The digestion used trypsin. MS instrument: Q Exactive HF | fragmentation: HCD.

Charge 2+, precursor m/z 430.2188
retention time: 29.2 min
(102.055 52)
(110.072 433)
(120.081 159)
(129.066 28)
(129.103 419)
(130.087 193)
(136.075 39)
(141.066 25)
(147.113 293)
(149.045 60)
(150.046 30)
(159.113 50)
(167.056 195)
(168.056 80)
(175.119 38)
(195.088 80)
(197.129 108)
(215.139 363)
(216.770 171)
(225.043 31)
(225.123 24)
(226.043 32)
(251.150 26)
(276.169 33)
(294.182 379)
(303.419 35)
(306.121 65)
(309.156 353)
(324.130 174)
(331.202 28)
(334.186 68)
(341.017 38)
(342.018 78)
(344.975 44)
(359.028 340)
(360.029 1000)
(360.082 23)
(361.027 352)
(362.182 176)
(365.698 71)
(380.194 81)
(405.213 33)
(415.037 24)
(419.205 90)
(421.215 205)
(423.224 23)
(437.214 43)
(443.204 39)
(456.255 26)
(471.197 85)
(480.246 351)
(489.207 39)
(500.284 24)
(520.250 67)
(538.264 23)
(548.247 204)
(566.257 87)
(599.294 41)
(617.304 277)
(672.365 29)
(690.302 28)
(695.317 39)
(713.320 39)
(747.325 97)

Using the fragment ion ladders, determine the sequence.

A neutral mass of 858.423 Da follows from the precursor at m/z 430.2188 with charge 2+.

y ladder, read from the C-terminal end, beginning with water plus a proton (19.018):
y1 147.113: +128.095 = K
y2 294.182: +147.069 = F
y3 423.224: +129.042 = E
y4 480.246: +57.022 = G
y5 617.304: +137.058 = H
MH+ minus the last y ion: 242.13 = a gap (could be E + L/I, or K + N, in either order)

b series, read from the N-terminus, starting from a proton (1.007):
b 380.194: +379.187 = unidentified residues
b 437.214: +57.020 = G
b 566.257: +129.043 = E
b 713.320: +147.063 = F
From the last b ion up to MH+ less water: 128.10 = K

Result: <gap 242.13>HGEFK, incomplete where a mass is shown.

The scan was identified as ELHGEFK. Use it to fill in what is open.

242.13 Da is EL, whose residues add up to 242.127.
Peptide mass: 858.424 Da (calculated).

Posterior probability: 99%
Assignments: a1 at 102.06, imm. H at 110.07, imm. F at 120.08, y1-H2O at 129.10, y1-NH3 at 130.09, y1 at 147.11, int. HG at 195.09, a2 at 215.14, b2-H2O at 225.12, int. LH at 251.15, y2-H2O at 276.17, y2 at 294.18, int. HGE-H2O at 306.12, y5++ at 309.16, int. HGE at 324.13, b3-H2O at 362.18, y6++ at 365.70, b3 at 380.19, y3-H2O at 405.21, b4-H2O at 419.21, parent-H2O++ at 421.22, y3 at 423.22, b4 at 437.21, int. HGEF at 471.20, y4 at 480.25, a5 at 538.26, b5-H2O at 548.25, b5 at 566.26, y5-H2O at 599.29, y5 at 617.30, b6-H2O at 695.32, b6 at 713.32